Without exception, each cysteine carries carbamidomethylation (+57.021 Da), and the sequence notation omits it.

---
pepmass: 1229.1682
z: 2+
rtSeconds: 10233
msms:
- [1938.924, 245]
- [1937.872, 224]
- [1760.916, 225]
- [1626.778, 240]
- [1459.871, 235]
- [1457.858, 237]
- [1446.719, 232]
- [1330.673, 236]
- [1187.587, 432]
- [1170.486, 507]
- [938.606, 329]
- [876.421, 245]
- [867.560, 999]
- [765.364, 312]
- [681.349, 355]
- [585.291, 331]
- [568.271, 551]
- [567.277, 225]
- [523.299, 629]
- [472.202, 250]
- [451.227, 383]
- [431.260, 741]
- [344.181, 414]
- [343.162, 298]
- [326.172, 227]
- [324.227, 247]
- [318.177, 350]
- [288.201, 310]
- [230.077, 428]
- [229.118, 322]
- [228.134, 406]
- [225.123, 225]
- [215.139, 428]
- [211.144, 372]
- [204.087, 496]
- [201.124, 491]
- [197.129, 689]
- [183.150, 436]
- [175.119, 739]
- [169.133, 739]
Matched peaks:
y3 +GNK: 318.177
y4 +L: 431.260
y8: 867.560
y9 +A: 938.606
b4: 472.202
b5 +L: 585.291
b2-H2O: 225.123
b5-H2O: 567.277
b5-NH3: 568.271
b6-NH3: 681.349
a2: 215.139
internal PIL: 324.227
internal LDN: 343.162
Top hit: ELDNLLQDEQIAHAPILILGNK, high
Molecular formula: C109H181N29O35; Theoretical neutral mass: 2456.3275 Da; Mass error: -2.3 ppm; Share of listed intensity explained: 34%; Protein: small monomeric GTPase (G4V709); Organism: Schistosoma mansoni; Order taken from the database: E1-N4, L6-H13, P15-I18, G20-K22

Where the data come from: Sample: Schistosoma mansoni. Conditions of this sample: material: male head; time: adult, 45 days after mouse infection; sex: male. enzyme=trypsin.